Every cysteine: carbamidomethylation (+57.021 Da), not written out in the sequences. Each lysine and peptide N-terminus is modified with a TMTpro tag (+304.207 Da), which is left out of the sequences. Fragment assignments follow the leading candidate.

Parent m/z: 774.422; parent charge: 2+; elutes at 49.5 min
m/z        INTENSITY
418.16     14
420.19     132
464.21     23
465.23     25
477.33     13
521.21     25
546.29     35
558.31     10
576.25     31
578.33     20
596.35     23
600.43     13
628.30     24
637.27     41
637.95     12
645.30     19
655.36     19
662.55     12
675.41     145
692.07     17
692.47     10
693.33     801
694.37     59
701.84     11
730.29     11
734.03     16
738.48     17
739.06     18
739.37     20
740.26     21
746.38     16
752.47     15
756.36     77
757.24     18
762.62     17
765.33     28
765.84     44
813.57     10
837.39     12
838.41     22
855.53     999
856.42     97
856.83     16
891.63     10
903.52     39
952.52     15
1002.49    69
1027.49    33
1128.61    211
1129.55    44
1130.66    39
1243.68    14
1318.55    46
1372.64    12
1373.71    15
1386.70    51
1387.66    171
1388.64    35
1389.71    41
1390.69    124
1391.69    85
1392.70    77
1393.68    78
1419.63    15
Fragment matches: 546.29 [y5], 855.53 [y8 +PIV], 1027.49 [y10 +GD], 1128.61 [y11 +T], 420.19 [b1 +D], 521.21 [b2 +T], 693.33 [b4 +GD], 903.52 [b6 +PI], 1002.49 [b7 +V], 1373.71 [b11], 628.30 [y6-NH3], 838.41 [y8-NH3], 675.41 [b4-H2O], 765.33 [precursor-H2O++], 694.37 [b4 isotope], 856.42 [y8 isotope], 1129.55 [y11 isotope]
Best match: DTGDPIVQGSVR (99%)
Mods: only the fixed ones | Elemental formula: C59[13C]7H111N17[15N]2O23 | Monoisotopic mass: 1546.8276 Da | Cleavages seen: 6 of 11 | Source protein: Transcriptional regulator, TetR family (KY5_6076, A0A291QHZ1) | Protein's organism: Streptomyces formicae | Order not fixed by the main ion series: G3-D4, P5-I6, Q8-V11

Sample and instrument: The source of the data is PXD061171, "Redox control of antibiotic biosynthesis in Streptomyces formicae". Organism(s): Streptomyces formicae. The sample: material: whole-cell biomass; medium: SFM agar; time: 5 days growth. Digestion: trypsin. The measurements used Orbitrap Eclipse as the mass spectrometer and CID for fragmentation. Fragment m/z values are accurate only to about 0.5.